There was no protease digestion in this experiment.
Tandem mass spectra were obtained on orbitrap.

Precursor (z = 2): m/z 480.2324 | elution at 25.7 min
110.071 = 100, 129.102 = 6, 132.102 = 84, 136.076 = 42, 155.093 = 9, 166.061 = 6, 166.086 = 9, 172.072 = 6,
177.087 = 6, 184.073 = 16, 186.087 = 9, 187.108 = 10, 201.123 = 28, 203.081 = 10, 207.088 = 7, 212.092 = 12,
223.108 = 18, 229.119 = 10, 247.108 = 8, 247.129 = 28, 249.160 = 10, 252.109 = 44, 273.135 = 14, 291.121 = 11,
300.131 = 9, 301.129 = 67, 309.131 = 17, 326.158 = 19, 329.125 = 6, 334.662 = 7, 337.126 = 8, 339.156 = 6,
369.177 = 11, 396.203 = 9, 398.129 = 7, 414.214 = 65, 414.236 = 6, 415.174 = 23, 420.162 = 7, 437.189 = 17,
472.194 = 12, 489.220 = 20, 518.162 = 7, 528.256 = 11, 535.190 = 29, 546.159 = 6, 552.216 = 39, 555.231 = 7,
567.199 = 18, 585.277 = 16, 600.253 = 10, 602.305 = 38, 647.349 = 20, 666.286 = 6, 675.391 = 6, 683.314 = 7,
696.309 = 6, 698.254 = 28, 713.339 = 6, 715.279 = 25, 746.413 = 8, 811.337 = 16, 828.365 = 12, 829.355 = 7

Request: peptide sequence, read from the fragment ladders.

At charge 2+, a precursor m/z of 480.2324 gives a neutral mass of 958.450 Da.

For the y series, read from the C-terminus and start from water plus a proton (19.018):
y1 132.102: +113.084 = L/I
y2 247.129: +115.027 = D
y 683.314: +436.185 = a gap, not read here
Delta mass, final y ion to intact peptide (MH+): 276.14 = a gap (could be L/I + Y, in either order)

b ions: N-terminus first, starting mass one proton (1.007):
b 414.214: +413.207 = a gap, not read here
b 528.256: +114.042 = N
b 585.277: +57.021 = G
b 713.339: +128.062 = Q
b 828.365: +115.026 = D
End of the b ladder to MH+ - H2O: 113.08 = L/I

Joining the ladders at b 414.214 and y 683.314: 137.06 = H

From these steps alone: [276.14 Da]HNGQDL. Any L could be I.

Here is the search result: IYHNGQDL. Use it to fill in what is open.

IY weighs 276.147, for the gap of 276.14.
Its calculated mass is 958.451 Da, and the precursor gives 958.450.

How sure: 99%
Peak annotations: 132.102 = y1; 247.129 = y2; 683.314 = y6; 414.214 = b3; 528.256 = b4; 585.277 = b5; 713.339 = b6; 828.365 = b7; 229.119 = y2-H2O; 666.286 = y6-NH3; 829.355 = y7-NH3; 415.174 = y7-NH3(2+); 396.203 = b3-H2O; 696.309 = b6-NH3; 811.337 = b7-NH3; 249.160 = a2; 300.131 = int NGQ; 309.131 = int HNG; 437.189 = int HNGQ; 472.194 = int YHNG; 110.071 = imm(H); 136.076 = imm(Y)